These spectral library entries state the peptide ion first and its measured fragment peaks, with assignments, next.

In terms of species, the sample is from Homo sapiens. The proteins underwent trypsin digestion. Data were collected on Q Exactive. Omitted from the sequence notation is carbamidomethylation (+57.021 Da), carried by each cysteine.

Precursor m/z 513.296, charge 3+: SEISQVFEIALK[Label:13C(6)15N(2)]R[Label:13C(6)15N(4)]
107.347	5	?
110.071	23	?
120.081	100	imm F
120.094	6	?
121.427	5	?
122.085	6	?
126.055	18	?
129.102	8	?
131.118	6	?
136.076	13	?
137.116	8	?
144.066	7	?
154.050	24	?
167.104	6	?
171.076	20	?
173.129	5	?
181.060	8	?
182.129	9	?
185.127	30	y1
185.613	5	?
189.087	67	a2
194.433	5	?
195.077	6	?
198.087	7	int. SQ-H2O
199.071	7	b2-H2O
199.201	5	?
200.140	9	?
210.025	8	?
216.098	50	int. SQ
217.082	62	b2
219.148	6	int. VF-CO
224.125	6	?
242.149	18	?
247.144	4	int. VF
249.125	5	int. FE-CO
250.299	5	?
277.118	13	int. FE
311.170	6	?
337.149	5	?
389.216	20	?
432.202	19	?
434.324	5	y3
438.095	6	?
447.776	7	y7++
452.085	6	?
497.312	8	y8++
505.359	24	y4
518.256	14	?
552.832	9	y9-NH3++
604.859	6	y10++
618.437	17	y5
629.293	7	?
647.298	11	?
747.482	19	y6
894.549	51	y7
993.612	19	y8
994.631	7	?
1345.392	5	?
Confidence: 0.99

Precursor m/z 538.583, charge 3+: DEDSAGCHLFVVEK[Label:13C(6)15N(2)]
115.021	12	?
120.080	16	imm F
129.102	44	?
131.081	21	?
134.993	12	?
136.076	20	?
137.103	27	?
137.116	57	y1-H2O
155.127	49	y1
157.061	14	?
159.077	9	?
160.043	24	?
173.128	10	?
176.020	18	?
178.053	88	?
179.037	9	?
181.061	51	?
185.056	17	?
185.093	12	?
185.127	20	?
185.165	10	?
195.077	13	?
197.128	9	?
199.071	29	?
200.104	8	?
201.123	13	?
210.025	48	?
213.087	18	?
217.082	100	a2
223.087	9	?
225.102	16	?
237.006	10	?
240.113	14	?
243.113	8	?
244.064	8	?
245.077	31	b2
248.147	16	?
251.151	10	?
252.180	38	?
256.093	12	?
266.159	29	y2-H2O
269.128	9	?
280.132	11	?
284.170	24	y2
299.063	19	?
300.061	15	?
301.060	16	?
311.135	17	?
383.237	16	y3
425.243	9	?
440.264	21	y7++
482.300	16	y4
548.786	11	y9++
553.585	8	?
613.357	9	?
636.419	11	?
645.845	9	?
685.833	8	?
712.416	9	?
741.307	9	?
742.458	9	y6
879.499	9	?
888.374	15	?
1405.518	9	?
Confidence: 0.99

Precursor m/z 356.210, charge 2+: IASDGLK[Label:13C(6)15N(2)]
69.070	6	?
70.065	1	?
84.081	16	?
86.097	100	imm L/I
87.094	1	?
90.095	4	?
91.058	1	?
110.071	1	?
129.102	6	?
136.076	2	?
137.104	3	?
137.117	6	y1-H2O
143.118	2	?
155.127	10	y1
157.134	15	a2
159.077	1	int. AS
175.119	2	?
183.149	2	?
185.129	6	b2
203.067	1	int. SD
249.186	2	?
260.088	6	int. SDG
268.212	2	y2
286.011	1	?
325.233	8	y3
331.125	3	int. ASDG
345.176	1	?
416.214	2	?
440.260	1	y4
485.251	3	?
527.293	5	y5
580.319	1	y6-H2O
584.322	3	?
598.330	8	y6
Confidence: 0.99

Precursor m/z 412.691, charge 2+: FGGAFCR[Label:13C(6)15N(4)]
69.070	1	?
70.065	5	?
72.081	6	?
74.060	1	?
75.076	3	?
86.096	36	?
90.095	3	?
91.557	1	?
101.071	3	?
103.054	2	?
110.071	2	?
120.081	100	imm F
122.084	1	?
129.102	3	?
132.081	1	?
136.076	2	?
137.104	1	?
137.117	3	?
141.066	1	?
143.118	1	?
144.048	2	?
144.113	2	?
155.127	2	?
173.128	2	?
177.102	9	a2
178.053	2	?
185.127	10	y1
186.089	1	int. GGA
199.180	8	?
205.097	8	b2
244.129	3	?
256.174	3	?
262.119	3	b3
308.107	1	int. FC
327.134	3	?
345.157	2	y2
355.243	1	?
492.225	3	y3
598.362	2	?
620.284	3	y5
677.305	5	y6
Confidence: 0.99